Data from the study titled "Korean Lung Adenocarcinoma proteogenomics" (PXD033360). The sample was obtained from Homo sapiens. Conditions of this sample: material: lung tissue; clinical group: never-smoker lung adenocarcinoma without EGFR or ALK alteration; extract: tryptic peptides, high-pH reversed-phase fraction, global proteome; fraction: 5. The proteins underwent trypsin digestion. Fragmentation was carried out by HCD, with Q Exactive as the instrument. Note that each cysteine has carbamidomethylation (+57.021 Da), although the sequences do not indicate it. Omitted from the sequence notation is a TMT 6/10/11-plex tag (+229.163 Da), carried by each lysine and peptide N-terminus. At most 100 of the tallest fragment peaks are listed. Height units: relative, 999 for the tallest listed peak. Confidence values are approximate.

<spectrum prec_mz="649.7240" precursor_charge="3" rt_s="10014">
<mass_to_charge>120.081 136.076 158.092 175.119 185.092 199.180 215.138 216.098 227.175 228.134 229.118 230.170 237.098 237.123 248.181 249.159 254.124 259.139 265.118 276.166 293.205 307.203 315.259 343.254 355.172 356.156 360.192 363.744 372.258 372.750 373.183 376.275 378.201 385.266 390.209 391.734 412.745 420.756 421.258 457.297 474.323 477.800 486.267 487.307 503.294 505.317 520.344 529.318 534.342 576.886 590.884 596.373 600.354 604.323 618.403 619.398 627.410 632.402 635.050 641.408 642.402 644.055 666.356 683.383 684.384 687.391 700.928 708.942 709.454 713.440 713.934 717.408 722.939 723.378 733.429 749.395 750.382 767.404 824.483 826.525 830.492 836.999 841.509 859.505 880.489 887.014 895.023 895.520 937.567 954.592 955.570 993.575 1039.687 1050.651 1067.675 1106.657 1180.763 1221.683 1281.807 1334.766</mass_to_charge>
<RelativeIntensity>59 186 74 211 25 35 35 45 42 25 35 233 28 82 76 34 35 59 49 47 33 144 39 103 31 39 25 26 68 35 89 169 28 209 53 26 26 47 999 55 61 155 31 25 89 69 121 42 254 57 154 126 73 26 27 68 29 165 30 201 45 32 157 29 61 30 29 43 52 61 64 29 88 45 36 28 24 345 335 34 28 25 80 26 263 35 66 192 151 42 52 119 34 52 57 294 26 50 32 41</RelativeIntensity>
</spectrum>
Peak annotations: 175.119 -> y1, 276.166 -> y2, 390.209 -> y3, 503.294 -> y4, 666.356 -> y5, 767.404 -> y6, 880.489 -> y7, 993.575 -> y8, 1106.657 -> y9, 1221.683 -> y10, 1334.766 -> y11, 343.254 -> b1, 457.297 -> b2, 307.203 -> b3²⁺, 363.744 -> b4²⁺, 841.509 -> b5, 421.258 -> b5²⁺, 954.592 -> b6, 477.800 -> b6²⁺, 1067.675 -> b7, 534.342 -> b7²⁺, 1180.763 -> b8, 590.884 -> b8²⁺, 1281.807 -> b9, 641.408 -> b9²⁺, 722.939 -> b10²⁺, 158.092 -> y1-NH3, 259.139 -> y2-NH3, 373.183 -> y3-NH3, 486.267 -> y4-NH3, 749.395 -> y6-H2O, 750.382 -> y6-NH3, 596.373 -> b3-NH3, 709.454 -> b4-NH3, 824.483 -> b5-NH3, 412.745 -> b5-NH3²⁺, 937.567 -> b6-NH3, 1050.651 -> b7-NH3, 632.402 -> b9-H2O²⁺, 713.934 -> b10-H2O²⁺, 315.259 -> a1, 1039.687 -> a7, 644.055 -> precursor-NH3³⁺, 199.180 -> internal LL-CO, 215.138 -> internal IT, 216.098 -> internal NT, 227.175 -> internal LL, 228.134 -> internal LN, 229.118 -> internal LD, 237.123 -> internal TY-CO, 265.118 -> internal TY, 360.192 -> internal ITY-H2O, 378.201 -> internal ITY, 136.076 -> Imm-Y, 230.170 -> intact tag
Matches:
* INRLDLLITYLNTR [0.99]
Theoretical neutral mass: 1946.1516 Da; Explained intensity: 72%; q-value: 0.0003; Protein match: Caspase-8 (CASP8, Q14790); Protein positions: 69-82; Protein's organism: Homo sapiens; Stretches of unproven order: none